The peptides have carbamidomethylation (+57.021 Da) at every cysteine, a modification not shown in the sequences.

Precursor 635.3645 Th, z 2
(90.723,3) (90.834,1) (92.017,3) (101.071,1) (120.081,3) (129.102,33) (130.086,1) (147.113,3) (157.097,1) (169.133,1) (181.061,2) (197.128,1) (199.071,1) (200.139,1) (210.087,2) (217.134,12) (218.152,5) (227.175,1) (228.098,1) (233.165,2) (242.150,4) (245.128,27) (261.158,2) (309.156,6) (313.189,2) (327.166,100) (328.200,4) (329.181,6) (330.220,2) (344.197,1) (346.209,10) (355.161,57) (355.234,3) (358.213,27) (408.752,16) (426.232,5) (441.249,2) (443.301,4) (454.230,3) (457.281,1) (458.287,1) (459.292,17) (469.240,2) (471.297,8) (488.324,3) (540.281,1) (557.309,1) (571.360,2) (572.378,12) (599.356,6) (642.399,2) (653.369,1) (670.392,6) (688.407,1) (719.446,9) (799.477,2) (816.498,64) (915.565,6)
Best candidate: (-17.03)-QSGVVPFILQAK
Assignment confidence: confident
Modified residues: cyclisation to pyroglutamate on the N-terminus; Formula: C60H96N14O16; Share of listed intensity explained: 93%; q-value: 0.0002; Measured neutral mass: 1268.714 Da
Assignments:
ion	m/z
y1 +K	147.113
y2 +A	218.152
y3 +Q	346.209
y4 +L	459.292
y5 +I	572.378
y6 +F	719.446
y7 +P	816.498
y7++	408.752
y8 +V	915.565
y8++	458.287
b2 +(-17.03)-QS	199.071
b4 +GV	355.161
b5 +V	454.230
y1-H2O	129.102
y1-NH3	130.086
y2-H2O	200.139
y3-H2O	328.200
y3-NH3	329.181
y7-NH3	799.477
b2-H2O	181.061
a3	228.098
a4	327.166
a5	426.232
internal GV	157.097
internal VP-CO	169.133
internal VP	197.128
internal PF-CO	217.134
internal IL	227.175
internal FI-CO	233.165
internal LQ	242.150
internal PF	245.128
internal FI	261.158
internal LQA	313.189
internal VPF	344.197
internal ILQ	355.234
internal PFI	358.213
internal VPFI	457.281
internal PFIL	471.297
internal PFILQ	599.356
internal PFILQA	670.392
immonium Q	101.071
immonium F	120.081

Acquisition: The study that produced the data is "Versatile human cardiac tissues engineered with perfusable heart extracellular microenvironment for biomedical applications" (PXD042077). This sample is of Sus scrofa domesticus origin. The sample: material: decellularized heart extracellular matrix hydrogel. Proteolysis was carried out with trypsin. The mass spectrometer used was Q Exactive HF, with HCD as the fragmentation method.